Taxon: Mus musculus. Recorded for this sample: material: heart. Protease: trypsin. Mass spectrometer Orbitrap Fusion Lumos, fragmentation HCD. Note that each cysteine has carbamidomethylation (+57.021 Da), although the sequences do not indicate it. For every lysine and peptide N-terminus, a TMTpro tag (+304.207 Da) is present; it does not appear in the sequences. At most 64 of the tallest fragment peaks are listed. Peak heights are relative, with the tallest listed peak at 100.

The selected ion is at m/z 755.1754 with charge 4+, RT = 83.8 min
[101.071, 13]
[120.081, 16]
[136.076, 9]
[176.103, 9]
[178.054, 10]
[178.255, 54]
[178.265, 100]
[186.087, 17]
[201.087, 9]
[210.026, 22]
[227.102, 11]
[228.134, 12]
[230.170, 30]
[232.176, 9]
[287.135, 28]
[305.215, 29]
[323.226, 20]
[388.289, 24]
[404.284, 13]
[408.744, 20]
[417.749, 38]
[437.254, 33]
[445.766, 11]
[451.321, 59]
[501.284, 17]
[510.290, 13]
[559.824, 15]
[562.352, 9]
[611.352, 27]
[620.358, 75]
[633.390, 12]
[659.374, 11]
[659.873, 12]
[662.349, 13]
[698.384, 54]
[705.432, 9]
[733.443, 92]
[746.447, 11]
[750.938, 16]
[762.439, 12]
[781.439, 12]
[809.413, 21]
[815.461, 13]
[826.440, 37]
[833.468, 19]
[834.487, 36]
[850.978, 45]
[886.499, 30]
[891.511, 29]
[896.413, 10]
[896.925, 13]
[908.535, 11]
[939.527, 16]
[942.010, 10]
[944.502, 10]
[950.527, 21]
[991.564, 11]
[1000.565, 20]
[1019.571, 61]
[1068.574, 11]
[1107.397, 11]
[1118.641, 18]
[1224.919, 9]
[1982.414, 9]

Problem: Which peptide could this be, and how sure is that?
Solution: VSELTGQVQAAEKELQSCK
Chance of being right: 0.99
Other contenders: nothing close

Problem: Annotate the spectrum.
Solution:
m/z 451.321: y1
m/z 611.352: y2
m/z 698.384: y3
m/z 826.440: y4
m/z 939.527: y5
m/z 1068.574: y6
m/z 750.938: y7^2
m/z 815.461: y8^2
m/z 850.978: y9^2
m/z 886.499: y10^2
m/z 950.527: y11^2
m/z 404.284: b1
m/z 620.358: b3
m/z 733.443: b4
m/z 834.487: b5
m/z 891.511: b6
m/z 1019.571: b7
m/z 1118.641: b8
m/z 809.413: y4-17
m/z 942.010: y11-17^2
m/z 186.087: GQ internal
m/z 201.087: AE internal
m/z 228.134: QV internal
m/z 287.135: TGQ internal
m/z 562.352: EK internal
m/z 633.390: AEK internal
m/z 101.071: imm Q
m/z 305.215: intact tag

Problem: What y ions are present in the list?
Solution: y1, y2, y3, y4, y5, y6, y7, y8, y9, y10 and y11.